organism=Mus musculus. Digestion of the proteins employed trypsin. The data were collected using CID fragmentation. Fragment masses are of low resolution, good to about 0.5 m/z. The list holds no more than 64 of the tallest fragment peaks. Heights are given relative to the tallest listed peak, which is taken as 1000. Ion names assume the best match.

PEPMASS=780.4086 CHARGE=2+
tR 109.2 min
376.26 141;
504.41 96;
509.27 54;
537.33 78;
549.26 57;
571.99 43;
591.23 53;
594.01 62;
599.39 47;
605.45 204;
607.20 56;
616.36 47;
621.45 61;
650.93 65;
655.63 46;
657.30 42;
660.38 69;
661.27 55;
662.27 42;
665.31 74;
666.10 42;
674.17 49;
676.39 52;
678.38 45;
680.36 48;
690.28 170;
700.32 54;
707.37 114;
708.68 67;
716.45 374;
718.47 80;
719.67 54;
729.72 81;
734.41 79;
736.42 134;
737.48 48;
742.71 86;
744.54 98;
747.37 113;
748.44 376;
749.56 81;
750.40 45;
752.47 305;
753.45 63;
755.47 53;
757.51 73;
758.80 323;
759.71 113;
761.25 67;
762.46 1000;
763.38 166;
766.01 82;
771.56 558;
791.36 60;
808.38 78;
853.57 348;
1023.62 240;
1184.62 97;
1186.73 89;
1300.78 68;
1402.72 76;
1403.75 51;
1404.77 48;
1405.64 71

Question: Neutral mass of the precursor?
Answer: 1558.803 Da, from (m/z − 1.00728) × 2.

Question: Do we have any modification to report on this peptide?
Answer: Yes. The peptide carries the following: carbamidomethylation on C2 and a TMT 6/10/11-plex tag on K11.

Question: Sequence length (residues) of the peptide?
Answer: 11 amino acid residues.

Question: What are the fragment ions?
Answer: y1 at 376.26, y2 at 504.41, y3 at 605.45, y4 at 752.47, y5 at 853.57, y7 at 1023.62, y8 at 1186.73, y8++ at 594.01, y9 at 1300.78, y9++ at 650.93, b4 at 537.33, b6 at 707.37, b7 at 808.38, b10 at 1184.62, y4-H2O at 734.41, b6-NH3 at 690.28, b7-NH3 at 791.36, a4 at 509.27, p-H2O++ at 771.56, y4 isotope at 753.45

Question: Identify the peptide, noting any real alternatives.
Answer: VC(cam)NYGLTFTQK(tmt) - 0.99

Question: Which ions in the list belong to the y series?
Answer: y1, y2, y3, y4, y5, y7, y8 and y9.